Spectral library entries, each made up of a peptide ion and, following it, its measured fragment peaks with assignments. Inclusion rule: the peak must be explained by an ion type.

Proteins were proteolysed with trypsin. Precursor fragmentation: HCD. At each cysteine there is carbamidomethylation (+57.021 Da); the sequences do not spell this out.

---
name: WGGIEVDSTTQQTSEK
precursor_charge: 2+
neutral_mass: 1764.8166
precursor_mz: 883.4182
masses: [143.118, 147.113, 159.092, 171.113, 243.134, 244.109, 300.156, 301.130, 357.177, 363.187, 386.219, 414.215, 464.235, 543.255, 592.293, 720.354, 821.407, 922.450, 1009.478, 1124.505, 1223.582, 1334.625, 1335.603, 1352.621, 1522.737, 1579.752]
heights: [176, 122, 579, 107, 101, 225, 118, 999, 179, 150, 470, 101, 238, 173, 244, 121, 252, 156, 439, 895, 641, 127, 96, 611, 109, 111]
annotation: ["int(GI-CO)", "y1", "imm. W", "int(GI)", "int(IE)", "b2", "int(GIE)", "b3", "int(GGIE)", "y3", "a4", "b4", "y4", "b5", "y5", "y6", "y7", "y8", "y9", "y10", "y11", "y12-H2O", "y12-NH3", "y12", "y14", "y15"]
Assignment confidence: 0.99